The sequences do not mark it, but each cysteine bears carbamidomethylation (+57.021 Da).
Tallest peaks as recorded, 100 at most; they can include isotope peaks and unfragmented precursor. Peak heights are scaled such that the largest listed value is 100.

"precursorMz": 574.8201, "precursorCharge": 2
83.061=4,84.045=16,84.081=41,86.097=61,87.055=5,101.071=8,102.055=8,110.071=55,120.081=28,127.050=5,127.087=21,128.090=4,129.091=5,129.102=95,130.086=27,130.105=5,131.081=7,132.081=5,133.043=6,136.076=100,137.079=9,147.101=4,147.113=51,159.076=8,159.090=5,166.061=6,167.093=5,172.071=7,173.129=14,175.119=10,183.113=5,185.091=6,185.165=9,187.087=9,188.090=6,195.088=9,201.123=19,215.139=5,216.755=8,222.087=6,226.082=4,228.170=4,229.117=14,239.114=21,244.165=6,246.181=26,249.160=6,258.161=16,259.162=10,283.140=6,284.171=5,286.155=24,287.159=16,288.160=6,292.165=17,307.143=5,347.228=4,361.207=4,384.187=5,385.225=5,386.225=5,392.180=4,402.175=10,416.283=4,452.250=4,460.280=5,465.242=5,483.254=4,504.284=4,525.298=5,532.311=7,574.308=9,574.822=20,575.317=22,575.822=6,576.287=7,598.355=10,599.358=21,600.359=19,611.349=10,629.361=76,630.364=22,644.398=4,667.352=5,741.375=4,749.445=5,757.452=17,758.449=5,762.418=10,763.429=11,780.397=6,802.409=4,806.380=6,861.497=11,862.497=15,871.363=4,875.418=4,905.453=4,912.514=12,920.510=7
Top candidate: [Formyl]-SIYKPGQTVK
P(correct): 55%
Next best: S[Formyl]IYKPGQTVK [35%]
Protein match: Alpha-2-macroglobulin (A2M, P01023); Measured neutral mass: 1147.626 Da
Peaks accounted for (top candidate): Q-NH3 immonium 84.05 | K-NH3 immonium 84.08 | L/I immonium 86.10 | Q immonium 101.07 | y1-H2O 129.10 | y1-NH3 130.09 | y1-H2O isotope 130.11 | Y immonium 136.08 | Y immonium isotope 137.08 | y1 147.11 | a2 201.12 | y2-H2O 228.17 | b2 229.12 | y2 246.18 | internal PGQ 283.14 | y3 347.23 | internal PGQT 384.19 | b3 392.18 | y8-NH3++ 452.25 | internal PGQTV 483.25 | y5 532.31 | precursor++ 574.82 | y6-H2O 611.35 | y6 629.36 | y6 isotope 630.36 | y7 757.45 | y7 isotope 758.45 | b7 802.41 | y8 920.51

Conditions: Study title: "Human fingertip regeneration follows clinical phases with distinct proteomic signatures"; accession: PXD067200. The specimen is from Homo sapiens. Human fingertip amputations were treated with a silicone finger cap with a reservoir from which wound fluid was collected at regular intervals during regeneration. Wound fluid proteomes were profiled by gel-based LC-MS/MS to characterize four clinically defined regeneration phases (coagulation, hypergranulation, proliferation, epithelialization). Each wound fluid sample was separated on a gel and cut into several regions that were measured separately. Cleavage enzyme: trypsin. Run on Q Exactive HF.